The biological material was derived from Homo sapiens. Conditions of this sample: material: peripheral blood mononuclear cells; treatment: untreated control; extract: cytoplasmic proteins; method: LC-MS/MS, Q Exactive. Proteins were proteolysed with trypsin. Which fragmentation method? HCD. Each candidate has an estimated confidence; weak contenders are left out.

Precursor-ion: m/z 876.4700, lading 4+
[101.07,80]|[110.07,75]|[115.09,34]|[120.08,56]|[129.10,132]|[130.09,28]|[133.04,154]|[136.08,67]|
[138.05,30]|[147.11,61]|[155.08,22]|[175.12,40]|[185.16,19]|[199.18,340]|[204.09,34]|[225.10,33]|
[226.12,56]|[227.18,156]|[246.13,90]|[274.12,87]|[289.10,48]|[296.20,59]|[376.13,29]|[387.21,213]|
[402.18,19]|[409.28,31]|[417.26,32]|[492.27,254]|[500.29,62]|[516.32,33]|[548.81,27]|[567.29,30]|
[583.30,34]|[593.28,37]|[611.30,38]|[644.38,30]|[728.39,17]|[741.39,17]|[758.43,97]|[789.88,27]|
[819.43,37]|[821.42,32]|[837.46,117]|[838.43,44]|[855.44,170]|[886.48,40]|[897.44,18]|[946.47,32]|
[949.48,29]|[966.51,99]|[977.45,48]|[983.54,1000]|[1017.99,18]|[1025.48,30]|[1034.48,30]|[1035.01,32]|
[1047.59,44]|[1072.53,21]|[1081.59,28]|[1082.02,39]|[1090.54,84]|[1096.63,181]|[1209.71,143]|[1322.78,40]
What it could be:
1. IIC[+57.0215]ILSHPIKNTNDANSC[+57.0215]QIIIPQNQVNRK selected as M+1, probability 0.90
Molecular formula: C149H253N47O46S2 | Calculated monoisotopic mass: 3500.8344 Da | Matched intensity: 79% | Backbone bonds with an ion: 16 of 29
Fragment ions: 101.07 is Imm-Q; 110.07 is Imm-H; 129.10 is y1-H2O; 130.09 is y1-NH3; 133.04 is Imm-C(cam); 147.11 is y1; 199.18 is a2; 225.10 is internal SH; 226.12 is internal PQ; 227.18 is b2; 246.13 is internal IC[+57.0215]-CO; 274.12 is internal IC[+57.0215]; 289.10 is internal C[+57.0215]Q; 376.13 is internal SC[+57.0215]Q; 387.21 is b3; 402.18 is internal C[+57.0215]QI; 417.26 is y3; 492.27 is y8 2+; 500.29 is b4; 516.32 is y4; 548.81 is y9 2+; 567.29 is internal PQNQV; 644.38 is y5; 741.39 is y6-NH3; 758.43 is y6; 837.46 is b7; 886.48 is y7; 946.47 is b17 2+; 966.51 is y8-NH3; 983.54 is y8; 1017.99 is b18-NH3 2+; 1047.59 is b9; 1082.02 is b19-NH3 2+; 1090.54 is b19 2+; 1096.63 is y9; 1209.71 is y10; 1322.78 is y11